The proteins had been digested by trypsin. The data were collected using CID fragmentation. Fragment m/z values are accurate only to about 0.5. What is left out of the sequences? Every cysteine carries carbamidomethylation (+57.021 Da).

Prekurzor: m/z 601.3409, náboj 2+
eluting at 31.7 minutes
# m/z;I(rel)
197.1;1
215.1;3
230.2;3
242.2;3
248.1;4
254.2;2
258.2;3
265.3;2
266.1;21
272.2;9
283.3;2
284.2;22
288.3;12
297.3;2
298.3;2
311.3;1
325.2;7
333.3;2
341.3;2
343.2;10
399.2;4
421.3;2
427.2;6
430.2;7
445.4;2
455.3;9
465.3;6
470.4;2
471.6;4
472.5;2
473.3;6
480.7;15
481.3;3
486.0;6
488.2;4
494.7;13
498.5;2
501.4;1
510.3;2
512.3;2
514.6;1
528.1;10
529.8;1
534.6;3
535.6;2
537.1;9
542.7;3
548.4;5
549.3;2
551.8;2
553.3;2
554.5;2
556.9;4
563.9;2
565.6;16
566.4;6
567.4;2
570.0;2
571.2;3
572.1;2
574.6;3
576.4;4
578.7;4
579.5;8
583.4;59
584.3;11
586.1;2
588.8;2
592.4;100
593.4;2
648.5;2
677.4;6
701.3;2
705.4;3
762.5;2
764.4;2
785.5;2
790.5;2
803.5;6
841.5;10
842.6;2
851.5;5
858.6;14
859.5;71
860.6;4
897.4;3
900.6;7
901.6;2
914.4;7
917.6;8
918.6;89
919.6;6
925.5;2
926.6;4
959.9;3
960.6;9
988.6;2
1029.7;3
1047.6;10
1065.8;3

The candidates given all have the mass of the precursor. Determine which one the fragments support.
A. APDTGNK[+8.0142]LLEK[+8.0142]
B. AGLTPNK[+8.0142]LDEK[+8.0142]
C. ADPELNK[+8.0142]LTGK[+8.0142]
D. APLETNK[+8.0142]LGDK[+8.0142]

The answer is AGLTPNK[+8.0142]LDEK[+8.0142], option B.

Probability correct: 0.99
Matched peaks:
- b3, 242.2
- y2-18, 266.1
- y2, 284.2
- b4-18, 325.2
- b4, 343.2
- y3, 399.2
- y8^2, 480.7
- precursor-18^2, 592.4
- y6, 762.5
- b8, 803.5
- y7-18, 841.5
- y7, 859.5
- y7 M+1, 860.6
- b9-18, 900.6
- b9, 918.6
- b9 M+1, 919.6
- y8, 960.6
- b10, 1047.6